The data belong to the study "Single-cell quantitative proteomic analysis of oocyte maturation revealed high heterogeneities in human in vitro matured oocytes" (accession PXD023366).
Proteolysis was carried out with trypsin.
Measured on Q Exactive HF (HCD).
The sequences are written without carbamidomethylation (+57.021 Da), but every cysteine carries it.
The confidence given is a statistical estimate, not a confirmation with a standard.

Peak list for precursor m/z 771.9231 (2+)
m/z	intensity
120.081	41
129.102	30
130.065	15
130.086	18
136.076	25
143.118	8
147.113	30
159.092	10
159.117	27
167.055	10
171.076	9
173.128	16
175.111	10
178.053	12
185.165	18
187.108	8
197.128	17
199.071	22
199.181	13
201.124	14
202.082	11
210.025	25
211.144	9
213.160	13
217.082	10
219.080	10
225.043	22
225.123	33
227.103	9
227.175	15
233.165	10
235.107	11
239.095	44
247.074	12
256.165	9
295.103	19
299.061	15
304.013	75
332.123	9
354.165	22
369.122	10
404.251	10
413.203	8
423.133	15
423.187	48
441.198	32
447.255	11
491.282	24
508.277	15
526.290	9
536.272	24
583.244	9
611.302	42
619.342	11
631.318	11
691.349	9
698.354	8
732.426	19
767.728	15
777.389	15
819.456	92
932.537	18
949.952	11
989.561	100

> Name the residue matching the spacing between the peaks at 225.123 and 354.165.
Taking the difference yields 129.042, in agreement with glutamate (E), residue mass 129.043.

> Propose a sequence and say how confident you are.
#1 [Gln->pyro-Glu]-QLESLGISLQSSGIK: near certain, 99%

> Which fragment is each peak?
| m/z | ion |
|---|---|
| 989.56 | y10 |
| 819.46 | y8 |
| 423.19 | b4-H2O |
| 611.30 | b6 |
| 225.12 | b2 |
| 441.20 | b4 |
| 129.10 | y1-H2O |
| 147.11 | y1 |
| 536.27 | b5-H2O |
| 491.28 | y5 |
| 354.17 | b3 |
| 199.07 | internal ES-H2O |
| 732.43 | y7 |
| 932.54 | y9 |
| 130.09 | y1-NH3 |
| 197.13 | a2 |
| 173.13 | internal SL-CO |
| 201.12 | internal SL |
| 619.34 | y6 |
| 404.25 | y4 |
| 217.08 | internal ES |
| 413.20 | a4 |